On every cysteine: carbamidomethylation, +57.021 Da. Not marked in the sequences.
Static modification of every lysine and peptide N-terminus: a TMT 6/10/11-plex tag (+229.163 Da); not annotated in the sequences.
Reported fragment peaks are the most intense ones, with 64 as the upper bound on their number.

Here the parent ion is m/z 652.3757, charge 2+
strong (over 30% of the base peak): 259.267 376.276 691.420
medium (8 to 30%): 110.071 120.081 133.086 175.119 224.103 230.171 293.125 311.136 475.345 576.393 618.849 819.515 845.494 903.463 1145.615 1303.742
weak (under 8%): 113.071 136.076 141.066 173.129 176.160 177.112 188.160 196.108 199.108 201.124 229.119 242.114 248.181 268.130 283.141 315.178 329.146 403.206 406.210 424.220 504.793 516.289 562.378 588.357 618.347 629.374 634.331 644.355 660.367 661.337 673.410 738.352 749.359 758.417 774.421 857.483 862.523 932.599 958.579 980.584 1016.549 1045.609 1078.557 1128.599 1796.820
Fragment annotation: {"175.119": "y1 +R", "661.337": "b4", "774.421": "b5 +L", "903.463": "b6 +E", "1016.549": "b7 +L", "1303.742": "precursor", "230.171": "cleaved tag"}
ID: SNTELELLR (90%)
PTMs: only the fixed ones; Formula: C53[13C]4H99N14[15N]O19; Theoretical neutral mass: 1302.7346 Da; Precursor error: +1.7 ppm; Bond coverage: 5 of 8; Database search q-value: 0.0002; Source protein: Protein AroA(G) (aroA, P39912); Position in protein: 2-10; Protein's organism: Bacillus subtilis; Precursor neutral mass: 1302.737 Da; Order not fixed by the main ion series: S1-E4

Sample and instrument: The sample was prepared from Bacillus subtilis PY79. The sample: strain: PY79; material: mature spores; extract: high pH reversed-phase peptide fraction; fraction: 2. enzyme=trypsin. Spectra from Orbitrap Fusion.